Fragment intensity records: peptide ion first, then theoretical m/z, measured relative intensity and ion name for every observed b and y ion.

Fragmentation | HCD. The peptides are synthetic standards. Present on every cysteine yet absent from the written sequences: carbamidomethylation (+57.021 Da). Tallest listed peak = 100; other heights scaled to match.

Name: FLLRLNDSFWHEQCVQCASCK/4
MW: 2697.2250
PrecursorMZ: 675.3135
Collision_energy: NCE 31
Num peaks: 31
147.113 19 y1
261.160 26 b2
307.143 29 y2
377.155 5 y6++
394.175 40 y3
426.689 5 y7++
436.753 5 b7++
465.213 44 y4
562.951 5 b13+++
625.243 100 y5
646.843 6 b10++
703.784 14 y11++
715.372 13 b11++
745.347 6 b17+++
753.302 50 y6
775.670 4 y18+++
813.365 85 y19+++
843.923 81 b13++
851.060 29 y20+++
851.380 58 b20+++
872.499 25 b7
913.874 8 y14++
923.938 64 b14++
959.531 19 b8
973.473 16 b15++
1012.401 8 y8
1037.502 7 b16++
1106.599 10 b9
1140.459 7 y9
1269.502 11 y10
1292.679 11 b10

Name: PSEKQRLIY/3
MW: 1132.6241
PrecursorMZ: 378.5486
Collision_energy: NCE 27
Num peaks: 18
182.081 93 y1
185.092 9 b2
221.618 1 b4++
285.648 1 b5++
295.165 7 y2
314.135 3 b3
363.698 30 b6++
410.756 12 y6++
420.240 69 b7++
442.230 3 b4
475.277 6 y7++
476.782 100 b8++
518.793 83 y8++
564.350 9 y4
692.409 13 y5
726.389 1 b6
820.504 7 y6
839.473 8 b7

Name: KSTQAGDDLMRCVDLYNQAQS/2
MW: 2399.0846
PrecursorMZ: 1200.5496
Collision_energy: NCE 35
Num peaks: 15
216.134 18 b2
234.108 22 y2
516.278 14 b5
547.247 9 y5
688.326 37 b7
789.356 100 b14++
803.353 31 b8
823.394 8 y7
845.898 36 b15++
927.430 40 b16++
984.451 57 b17++
1048.480 44 b18++
1083.999 25 b19++
1148.028 27 b20++
1577.705 15 b14

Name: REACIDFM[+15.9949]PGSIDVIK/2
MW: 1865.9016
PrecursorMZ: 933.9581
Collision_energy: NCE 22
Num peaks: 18
147.113 23 y1
260.197 37 y2
359.265 48 y3
474.292 14 y4
517.219 7 b4
630.303 10 b5
640.774 7 b11++
745.330 100 b6
754.829 40 b13++
804.363 47 b14++
828.483 28 y8
860.905 34 b15++
892.398 12 b7
1039.434 65 b8
1122.586 50 y10
1393.624 11 b12
1510.728 4 y13
1720.803 17 b15

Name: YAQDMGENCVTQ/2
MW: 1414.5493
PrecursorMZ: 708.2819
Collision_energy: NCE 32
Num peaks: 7
147.076 70 y1
235.108 12 b2
248.124 100 y2
363.166 9 b3
478.193 13 b4
609.234 9 b5
1069.371 11 b9

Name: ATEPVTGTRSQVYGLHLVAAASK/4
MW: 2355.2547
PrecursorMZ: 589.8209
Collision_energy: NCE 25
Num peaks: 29
147.113 1 y1
173.092 8 b2
234.145 1 y2
302.135 2 b3
305.182 1 y3
398.737 2 y8++
447.256 1 y5
483.790 1 y10++
498.256 1 b5
533.970 1 y15+++
546.325 2 y6
565.322 2 y11++
567.653 1 y16+++
586.660 9 y17+++
599.304 1 b6
614.856 1 y12++
620.343 17 y18+++
653.365 6 y19+++
659.409 2 y7
685.716 100 y20+++
722.401 1 y14++
728.731 17 y21+++
762.413 3 y22+++
796.468 1 y8
879.487 2 y17++
930.010 3 y18++
955.510 1 b18++
966.573 1 y10
979.545 1 y19++